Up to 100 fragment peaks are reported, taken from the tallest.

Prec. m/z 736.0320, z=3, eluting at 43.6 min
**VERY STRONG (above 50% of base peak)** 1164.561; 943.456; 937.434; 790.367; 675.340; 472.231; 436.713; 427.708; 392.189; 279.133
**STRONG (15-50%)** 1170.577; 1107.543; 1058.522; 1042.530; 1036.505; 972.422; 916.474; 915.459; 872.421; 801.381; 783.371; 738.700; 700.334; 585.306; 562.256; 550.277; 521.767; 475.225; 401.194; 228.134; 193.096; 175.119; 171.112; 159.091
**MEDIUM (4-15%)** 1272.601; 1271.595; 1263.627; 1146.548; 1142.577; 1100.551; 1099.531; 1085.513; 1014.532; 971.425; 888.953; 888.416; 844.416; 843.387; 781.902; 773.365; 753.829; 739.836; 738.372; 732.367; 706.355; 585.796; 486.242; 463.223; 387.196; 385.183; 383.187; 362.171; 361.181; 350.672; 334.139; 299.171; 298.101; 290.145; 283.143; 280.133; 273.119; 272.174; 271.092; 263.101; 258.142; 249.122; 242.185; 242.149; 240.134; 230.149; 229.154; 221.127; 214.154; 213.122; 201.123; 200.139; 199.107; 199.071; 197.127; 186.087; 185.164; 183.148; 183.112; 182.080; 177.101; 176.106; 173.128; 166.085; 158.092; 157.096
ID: [Carbamidomethyl]-RGTGGVDTAAVGAVFDISNADR
Estimated confidence: more likely than not, 70%
Lower-ranked matches: none of these (less likely, 30%)
Fragment ions: y1 = 175.12, y2 = 290.15, y3 = 361.18, y4 = 475.23, y5 = 562.26, y6 = 675.34, y7 = 790.37, y8 = 937.43, y9 = 1036.51, y10 = 1107.54, y11 = 1164.56, y12 = 1263.63, b5 = 486.24, b6 = 585.31, b7 = 700.33, b7^2+ = 350.67, b8 = 801.38, b8^2+ = 401.19, b9 = 872.42, b9^2+ = 436.71, b10 = 943.46, b10^2+ = 472.23, b11 = 1042.53, b11^2+ = 521.77, b12^2+ = 550.28, b13 = 1170.58, b13^2+ = 585.80, y1-NH3 = 158.09, y2-NH3 = 273.12, y11-H2O = 1146.55, b8-H2O = 783.37, b8-H2O^2+ = 392.19, b9-H2O^2+ = 427.71, b10-H2O^2+ = 463.22, a10 = 915.46, a11 = 1014.53, internal GV = 157.10, internal AV = 171.11, internal IS-CO = 173.13, internal IS-H2O = 183.11, internal NA = 186.09, internal IS = 201.12, internal AVG = 228.13, internal AAV = 242.15, internal FD = 263.10, internal AAVG = 299.17, internal VFD = 362.17

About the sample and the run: Sample details: material: liver. Cleaved with trypsin. MS/MS fragmentation: HCD.